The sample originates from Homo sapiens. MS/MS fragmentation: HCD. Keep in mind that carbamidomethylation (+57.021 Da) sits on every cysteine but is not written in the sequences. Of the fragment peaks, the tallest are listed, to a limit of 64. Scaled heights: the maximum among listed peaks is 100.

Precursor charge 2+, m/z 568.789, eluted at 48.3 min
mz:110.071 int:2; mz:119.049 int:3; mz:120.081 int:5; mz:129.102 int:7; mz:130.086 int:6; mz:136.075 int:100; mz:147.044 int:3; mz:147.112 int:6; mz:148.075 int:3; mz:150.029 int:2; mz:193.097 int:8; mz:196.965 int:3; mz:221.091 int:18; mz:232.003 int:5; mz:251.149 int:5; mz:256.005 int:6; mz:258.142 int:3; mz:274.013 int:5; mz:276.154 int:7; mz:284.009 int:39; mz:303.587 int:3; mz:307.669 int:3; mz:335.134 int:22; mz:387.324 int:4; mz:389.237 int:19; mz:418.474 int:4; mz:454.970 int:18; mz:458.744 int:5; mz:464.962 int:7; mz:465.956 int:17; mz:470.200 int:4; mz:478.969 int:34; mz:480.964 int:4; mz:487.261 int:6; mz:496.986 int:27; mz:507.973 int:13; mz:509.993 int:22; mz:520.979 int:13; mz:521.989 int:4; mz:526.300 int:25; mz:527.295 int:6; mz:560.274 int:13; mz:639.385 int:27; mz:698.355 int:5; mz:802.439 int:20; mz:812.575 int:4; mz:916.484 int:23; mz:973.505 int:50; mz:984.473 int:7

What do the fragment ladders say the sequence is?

The 2+ precursor at m/z 568.789 corresponds to a neutral mass of 1135.563 Da.

Start at 19.018 (water plus a proton) and follow the y series from the C-terminus:
y1 147.112: +128.094 = K
y2 276.154: +129.042 = E
y3 389.237: +113.083 = L/I
y4 526.300: +137.063 = H
y5 639.385: +113.085 = L/I
y6 802.439: +163.054 = Y
y7 916.484: +114.045 = N
y8 973.505: +57.021 = G
What is left from the last y ion to MH+: 163.07 = Y

b series, read from the N-terminus, beginning at a proton (1.007):
b2 221.091: +220.084 = possibly G + Y (order not shown)
b3 335.134: +114.043 = N

Matched peptide: YGNYLHLEK. Calculated mass: 1135.566 Da. The mass differences alone cannot distinguish L from I.

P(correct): 0.99
Fragment matches: 136.075 is immonium Y, 973.505 is y8, 639.385 is y5, 526.300 is y4, 916.484 is y7, 335.134 is b3, 802.439 is y6, 389.237 is y3, 221.091 is b2, 560.274 is precursor-NH3^2+, 193.097 is a2, 276.154 is y2, 129.102 is y1-H2O, 130.086 is y1-NH3, 147.112 is y1, 527.295 is internal YLHL, 487.261 is y8^2+, 458.744 is y7^2+, 251.149 is internal LH, 258.142 is y2-H2O, 110.071 is immonium H